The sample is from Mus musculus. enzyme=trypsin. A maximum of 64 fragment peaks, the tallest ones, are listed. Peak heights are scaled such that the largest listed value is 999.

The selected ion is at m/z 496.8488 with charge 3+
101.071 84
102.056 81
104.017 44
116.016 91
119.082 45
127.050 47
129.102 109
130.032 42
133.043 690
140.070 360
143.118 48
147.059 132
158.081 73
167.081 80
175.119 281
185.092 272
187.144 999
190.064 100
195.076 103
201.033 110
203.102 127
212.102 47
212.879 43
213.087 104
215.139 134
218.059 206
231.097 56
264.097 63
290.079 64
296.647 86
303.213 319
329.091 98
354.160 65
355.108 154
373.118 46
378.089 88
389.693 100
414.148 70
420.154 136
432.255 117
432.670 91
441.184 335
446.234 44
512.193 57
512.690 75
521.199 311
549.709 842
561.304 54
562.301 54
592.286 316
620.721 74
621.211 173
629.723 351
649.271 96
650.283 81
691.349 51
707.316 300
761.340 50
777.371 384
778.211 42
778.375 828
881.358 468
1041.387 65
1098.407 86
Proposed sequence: ETC[Carbamidomethyl]GC[Carbamidomethyl]C[Propionamide]DC[Carbamidomethyl]EKR (fairly high)
PTMs: carbamidomethylation on C3, carbamidomethylation on C5, propionamide on C6 and carbamidomethylation on C8 | Formula: C53H89N19O23S4 | Backbone bonds with an ion: 9 of 10 | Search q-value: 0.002 | From protein: Collagen alpha-2(VI) chain (Col6a2, Q02788) | Protein's organism: Mus musculus | Residues the ladder does not order: E1-T2
Fragment matches: 102.056 a1+ | 133.043 imm(C(cam)) | 175.119 y1+ | 190.064 internal-C[Carbamidomethyl]G-CO | 203.102 a2+ | 213.087 b2-H2O+ | 218.059 internal-C[Carbamidomethyl]G | 231.097 b2+ | 290.079 internal-C[Propionamide]D | 296.647 y4++ | 303.213 y2+ | 354.160 y5++ | 373.118 b3-H2O+ | 378.089 internal-C[Carbamidomethyl]GC[Carbamidomethyl] | 420.154 y9+++ | 432.255 y3+ | 432.670 y6-NH3++ | 441.184 y6++ | 512.193 y7-H2O++ | 512.690 y7-NH3++ | 521.199 y7++ | 549.709 y8++ | 592.286 y4+ | 620.721 y9-H2O++ | 621.211 y9-NH3++ | 629.723 y9++ | 707.316 y5+ | 881.358 y6+ | 1041.387 y7+ | 1098.407 y8+